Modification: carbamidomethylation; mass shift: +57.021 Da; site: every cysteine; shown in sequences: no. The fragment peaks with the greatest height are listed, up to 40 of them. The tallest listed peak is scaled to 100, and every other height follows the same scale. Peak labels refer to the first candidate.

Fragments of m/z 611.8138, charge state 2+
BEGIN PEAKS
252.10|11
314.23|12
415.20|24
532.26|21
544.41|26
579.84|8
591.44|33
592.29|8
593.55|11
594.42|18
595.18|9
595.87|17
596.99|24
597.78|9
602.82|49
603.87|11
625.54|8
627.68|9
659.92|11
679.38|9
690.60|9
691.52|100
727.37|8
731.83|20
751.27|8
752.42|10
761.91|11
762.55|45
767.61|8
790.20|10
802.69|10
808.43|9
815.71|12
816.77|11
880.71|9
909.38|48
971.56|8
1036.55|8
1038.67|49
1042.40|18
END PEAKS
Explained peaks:
y(2)+: 252.10
b(3)+: 314.23
y(3)+: 415.20
b(5)+: 532.26
y(4)+: 544.41
precursor-H2O++: 602.82
b(6)+: 679.38
y(5)+: 691.52
y(6)+: 762.55
b(7)+: 808.43
y(7)+: 909.38
b(8)+: 971.56
y(8)+: 1038.67
b(9)+: 1042.40
Putative IDs:
#1 IAEFAFEYAR(+6) | high
PTMs: a heavy SILAC label on R10 | Theoretical neutral mass: 1221.6126 Da | Error: +0.4 ppm | Share of listed intensity explained: 58% | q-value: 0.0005 | Protein: Isocitrate dehydrogenase [NAD] subunit alpha, mitochondrial (Idh3a, Q9D6R2)

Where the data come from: The sample derives from Mus musculus. Conditions of this sample: strain: TtT/GF; material: cultured cells; silac mix: vehicle (light) and TGFβ (heavy); fraction: fraction 4. Proteins were digested with trypsin. Acquisition was done on LTQ Orbitrap. The fragment scans are low resolution (about ±0.5 m/z).